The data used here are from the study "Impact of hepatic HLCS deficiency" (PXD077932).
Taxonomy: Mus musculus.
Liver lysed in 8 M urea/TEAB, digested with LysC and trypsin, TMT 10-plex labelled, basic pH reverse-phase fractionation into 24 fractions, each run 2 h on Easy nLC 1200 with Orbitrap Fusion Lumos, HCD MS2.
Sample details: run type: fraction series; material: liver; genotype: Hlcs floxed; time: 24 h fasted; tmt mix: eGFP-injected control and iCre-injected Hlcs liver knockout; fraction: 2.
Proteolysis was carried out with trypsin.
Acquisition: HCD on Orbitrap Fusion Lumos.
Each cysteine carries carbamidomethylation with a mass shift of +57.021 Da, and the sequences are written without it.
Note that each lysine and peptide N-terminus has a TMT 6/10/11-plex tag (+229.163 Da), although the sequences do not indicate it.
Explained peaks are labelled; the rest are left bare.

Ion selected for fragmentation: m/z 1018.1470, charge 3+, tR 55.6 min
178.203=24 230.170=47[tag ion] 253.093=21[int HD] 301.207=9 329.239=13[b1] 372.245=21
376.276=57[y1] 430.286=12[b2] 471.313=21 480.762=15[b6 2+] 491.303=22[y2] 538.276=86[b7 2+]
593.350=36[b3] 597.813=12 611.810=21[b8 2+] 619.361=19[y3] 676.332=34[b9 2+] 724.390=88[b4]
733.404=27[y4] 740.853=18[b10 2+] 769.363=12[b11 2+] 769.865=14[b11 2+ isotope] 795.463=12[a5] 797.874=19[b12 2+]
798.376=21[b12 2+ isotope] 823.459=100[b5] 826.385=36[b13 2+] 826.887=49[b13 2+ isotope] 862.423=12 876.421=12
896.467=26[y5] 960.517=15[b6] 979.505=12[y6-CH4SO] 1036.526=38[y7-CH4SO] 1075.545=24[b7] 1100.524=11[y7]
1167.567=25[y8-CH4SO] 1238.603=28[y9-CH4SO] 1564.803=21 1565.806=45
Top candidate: VTYMVHDFEEGGGVAMGM[Oxidation]YNQDK
Chance of being right: 0.90
Runners-up: VTYMVHDFEEGGGVAM[Oxidation]GMYNQDK (0.10)
Same sequence; the site is what is uncertain.
Modified residues: oxidation on M18
Molecular formula: C127[13C]8H204N30[15N]2O42S3
Precursor error: +0.3 ppm
Matched intensity: 84%
Species: Mus musculus
Measured neutral mass: 3051.419 Da